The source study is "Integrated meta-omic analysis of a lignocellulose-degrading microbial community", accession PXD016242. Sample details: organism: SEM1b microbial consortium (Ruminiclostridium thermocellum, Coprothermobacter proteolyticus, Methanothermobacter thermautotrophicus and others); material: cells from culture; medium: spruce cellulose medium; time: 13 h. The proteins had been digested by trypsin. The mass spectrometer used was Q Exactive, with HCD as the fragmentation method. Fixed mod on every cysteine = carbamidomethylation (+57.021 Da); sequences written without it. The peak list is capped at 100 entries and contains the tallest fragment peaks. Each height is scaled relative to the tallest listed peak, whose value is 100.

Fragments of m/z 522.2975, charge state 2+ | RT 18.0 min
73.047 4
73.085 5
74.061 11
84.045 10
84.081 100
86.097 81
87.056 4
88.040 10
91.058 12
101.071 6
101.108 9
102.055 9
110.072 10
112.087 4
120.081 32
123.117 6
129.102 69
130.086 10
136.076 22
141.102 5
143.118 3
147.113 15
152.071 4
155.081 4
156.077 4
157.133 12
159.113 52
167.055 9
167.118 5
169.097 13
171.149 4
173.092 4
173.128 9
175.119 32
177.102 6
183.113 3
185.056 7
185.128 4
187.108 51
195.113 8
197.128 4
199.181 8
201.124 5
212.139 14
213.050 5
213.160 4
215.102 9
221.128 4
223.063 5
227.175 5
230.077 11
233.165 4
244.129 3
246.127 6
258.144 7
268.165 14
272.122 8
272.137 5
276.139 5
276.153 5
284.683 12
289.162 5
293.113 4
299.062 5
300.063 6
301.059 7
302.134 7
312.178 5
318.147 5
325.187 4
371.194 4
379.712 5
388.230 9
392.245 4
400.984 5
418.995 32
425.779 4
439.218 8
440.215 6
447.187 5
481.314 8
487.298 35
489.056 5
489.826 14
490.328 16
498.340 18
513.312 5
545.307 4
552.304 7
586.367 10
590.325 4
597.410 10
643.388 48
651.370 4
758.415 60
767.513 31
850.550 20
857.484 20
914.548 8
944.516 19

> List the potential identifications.
VSVDGVVVNR
How sure: 99%

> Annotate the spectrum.
y1 = 175.119; y2 = 289.162; y3 = 388.230; y4 = 487.298; y5 = 586.367; y6 = 643.388; y7 = 758.415; y7^2+ = 379.712; y8 = 857.484; y9 = 944.516; b2 = 187.108; y2-NH3 = 272.137; y7-NH3^2+ = 371.194; b2-H2O = 169.097; b3-H2O = 268.165; b5-H2O = 440.215; a2 = 159.113; VDG internal = 272.122; SVD internal = 302.134; imm N = 87.056; imm D = 88.040; imm R-NH3 = 112.087

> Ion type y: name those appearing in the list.
y1, y2, y3, y4, y5, y6, y7, y8 and y9.

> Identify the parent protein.
Septum site-determining protein MinD (minD, B5Y7Z6, Coprothermobacter proteolyticus), residues 166 to 175.

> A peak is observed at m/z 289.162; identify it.
The peak at m/z 289.162 is the ion y2, which here means the last 2 residues (NR), charge 1+.